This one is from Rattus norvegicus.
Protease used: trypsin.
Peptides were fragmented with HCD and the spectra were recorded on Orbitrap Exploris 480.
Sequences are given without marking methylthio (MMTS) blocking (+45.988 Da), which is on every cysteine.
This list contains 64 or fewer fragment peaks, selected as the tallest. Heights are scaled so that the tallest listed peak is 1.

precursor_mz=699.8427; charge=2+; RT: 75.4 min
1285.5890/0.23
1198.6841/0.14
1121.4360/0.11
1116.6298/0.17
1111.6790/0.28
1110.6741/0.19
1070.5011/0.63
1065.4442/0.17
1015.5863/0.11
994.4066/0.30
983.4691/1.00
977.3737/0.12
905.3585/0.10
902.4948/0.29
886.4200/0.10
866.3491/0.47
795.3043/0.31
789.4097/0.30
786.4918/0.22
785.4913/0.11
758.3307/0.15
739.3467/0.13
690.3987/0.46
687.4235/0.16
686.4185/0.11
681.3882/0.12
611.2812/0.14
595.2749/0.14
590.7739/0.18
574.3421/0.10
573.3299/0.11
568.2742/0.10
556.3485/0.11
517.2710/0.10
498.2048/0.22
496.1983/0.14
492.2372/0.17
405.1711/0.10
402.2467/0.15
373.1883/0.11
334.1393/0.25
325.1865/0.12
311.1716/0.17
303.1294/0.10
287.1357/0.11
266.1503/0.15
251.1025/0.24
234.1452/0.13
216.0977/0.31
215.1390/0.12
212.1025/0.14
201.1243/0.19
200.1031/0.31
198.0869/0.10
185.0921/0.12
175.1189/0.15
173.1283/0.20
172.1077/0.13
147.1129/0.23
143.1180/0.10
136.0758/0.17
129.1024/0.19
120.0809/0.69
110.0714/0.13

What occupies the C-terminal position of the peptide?
K (lysine).

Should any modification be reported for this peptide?
The answer is no.

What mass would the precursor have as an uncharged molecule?
M = (m/z − 1.00728) × 2 = 1397.671 Da.

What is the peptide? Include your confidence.
ISQSPFQITTCK (confidence 0.99)

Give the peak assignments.
y(8) at 983.4691, immonium F at 120.0809, y(9) at 1070.5011, y(11) at 1285.5890, y(1) at 147.1129, y(4) at 498.2048, a(2) at 173.1283, y(1)-H2O at 129.1024, b(2) at 201.1243, y(10)-H2O++ at 590.7739, y(8)++ at 492.2372, b(3)-H2O at 311.1716, y(6) at 739.3467, int PFQ at 373.1883, y(7) at 886.4200, int SQS at 303.1294

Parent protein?
Angiogenin ribonuclease 2 (Ang2, Q5GAM5), residues 94 to 105 (other genes whose proteins hold it: 2).

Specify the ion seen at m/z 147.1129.
That peak, m/z 147.1129, is y(1): the last residue (K), charge 1+.

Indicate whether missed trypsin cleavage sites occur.
Missed sites: 0.